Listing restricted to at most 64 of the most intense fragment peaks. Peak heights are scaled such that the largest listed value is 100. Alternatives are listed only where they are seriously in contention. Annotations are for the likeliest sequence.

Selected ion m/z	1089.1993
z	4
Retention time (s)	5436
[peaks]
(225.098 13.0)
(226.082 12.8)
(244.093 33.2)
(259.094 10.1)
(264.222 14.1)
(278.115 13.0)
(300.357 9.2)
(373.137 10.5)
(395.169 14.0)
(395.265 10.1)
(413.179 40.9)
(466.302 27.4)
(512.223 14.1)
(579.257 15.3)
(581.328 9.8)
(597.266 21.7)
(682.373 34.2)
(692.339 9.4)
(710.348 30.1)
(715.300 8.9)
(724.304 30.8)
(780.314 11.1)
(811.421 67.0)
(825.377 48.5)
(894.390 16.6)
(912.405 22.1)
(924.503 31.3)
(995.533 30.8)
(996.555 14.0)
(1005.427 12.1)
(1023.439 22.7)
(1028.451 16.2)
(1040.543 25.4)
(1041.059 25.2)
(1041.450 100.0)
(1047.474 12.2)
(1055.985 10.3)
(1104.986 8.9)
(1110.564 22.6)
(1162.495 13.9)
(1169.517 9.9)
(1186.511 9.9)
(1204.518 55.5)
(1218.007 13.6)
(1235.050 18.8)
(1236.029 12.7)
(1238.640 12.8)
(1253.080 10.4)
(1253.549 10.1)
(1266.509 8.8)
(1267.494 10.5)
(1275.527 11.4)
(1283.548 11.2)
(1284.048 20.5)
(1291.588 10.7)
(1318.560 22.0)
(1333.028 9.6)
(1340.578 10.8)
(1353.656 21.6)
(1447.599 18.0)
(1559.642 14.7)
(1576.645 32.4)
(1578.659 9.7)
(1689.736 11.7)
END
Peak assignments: b_2 = 225.098, internal NE-18 = 226.082, internal NE = 244.093, internal EE = 259.094, y_2 = 264.222, internal YN = 278.115, internal NEE = 373.137, b_4-18 = 395.169, y_3 = 395.265, b_4 = 413.179, y_4 = 466.302, b_10-18^2+ = 512.223, b_6-18 = 579.257, y_5 = 581.328, b_6 = 597.266, y_6 = 682.373, b_7-18 = 692.339, b_7 = 710.348, b_13-18^2+ = 715.300, b_13^2+ = 724.304, b_14-17^2+ = 780.314, y_7 = 811.421, b_8 = 825.377, b_9-18 = 894.390, b_9 = 912.405, y_8 = 924.503, y_9 = 995.533, b_10-18 = 1023.439, b_10 = 1041.450, y_18-98^2+ = 1047.474, y_19-98^2+ = 1104.986, y_10 = 1110.564, y_20-98^2+ = 1162.495, b_11-18 = 1186.511, b_11 = 1204.518, y_11 = 1238.640, y_21-17^2+ = 1267.494, y_22-98^2+ = 1284.048, b_12 = 1318.560, y_22^2+ = 1333.028, y_23-98^2+ = 1340.578, y_12 = 1353.656, b_13 = 1447.599, b_14 = 1576.645, b_15 = 1689.736
Suggested sequence: HSTSPSLDSEYNEELNEDDS[Phospho]QS[Phospho]DEK[Label:2H(4)]DQDAIETDAMIK[Label:2H(4)], 0.99
Modifications: phosphorylation on S20, phosphorylation on S22, a SILAC label on K25 and a SILAC label on K37; Molecular formula: C169H255[2H]8N45O83P2S; Calculated monoisotopic mass: 4352.7440 Da; Precursor mass error: +5.5 ppm; Bond coverage: 23 of 36; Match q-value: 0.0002; Protein match: Replication factor C subunit 1 (RFC1, P35251); Residues: 1085-1121; Order not shown by the fragments: H1-S2, T3-S4, P5-S6, N16-K25, I36-K37

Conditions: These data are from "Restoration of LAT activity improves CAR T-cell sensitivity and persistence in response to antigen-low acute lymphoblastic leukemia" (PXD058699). The specimen is from Homo sapiens. Sample conditions: strain: Jurkat (CD22BBz CAR clone) co-incubated with NALM6; material: cells; time: 15 min co-incubation; extract: phosphopeptides (TiO2 and Fe-NTA enrichment); fraction: high pH fraction 11. Proteolysis: trypsin. Instrument and fragmentation method: Q Exactive HF-X, HCD.